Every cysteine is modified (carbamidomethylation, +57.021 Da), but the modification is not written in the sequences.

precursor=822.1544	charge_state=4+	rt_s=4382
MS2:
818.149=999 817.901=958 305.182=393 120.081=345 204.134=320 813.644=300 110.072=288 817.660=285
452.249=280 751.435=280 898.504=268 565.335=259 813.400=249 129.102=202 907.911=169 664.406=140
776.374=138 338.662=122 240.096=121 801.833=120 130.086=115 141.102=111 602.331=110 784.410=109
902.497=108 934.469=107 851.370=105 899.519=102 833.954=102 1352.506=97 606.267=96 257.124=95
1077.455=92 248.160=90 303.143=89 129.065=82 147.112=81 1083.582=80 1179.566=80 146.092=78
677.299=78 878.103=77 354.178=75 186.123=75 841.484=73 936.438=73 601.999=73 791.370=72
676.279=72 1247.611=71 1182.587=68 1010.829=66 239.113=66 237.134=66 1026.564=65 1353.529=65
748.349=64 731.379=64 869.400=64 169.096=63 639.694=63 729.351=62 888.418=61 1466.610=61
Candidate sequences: not identified

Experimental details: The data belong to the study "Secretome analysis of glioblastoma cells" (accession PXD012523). Sample source (organism): Homo sapiens. The study asks which proteins glioblastoma cells secrete under hypoxia in a PERK-dependent way. Conditioned serum-free media from LN308 cells were collected after 72 h under hypoxia or normoxia, with or without the PERK inhibitor GSK2606414, and analysed by label-free shotgun proteomics. Conditions of this sample: strain: LN308 glioblastoma cell line; material: conditioned medium (secretome); medium: serum-free DMEM; extract: ethanol-precipitated proteins, tryptic digest. Enzyme used for proteolysis: trypsin. The mass spectrometer used was Q Exactive, with HCD as the fragmentation method.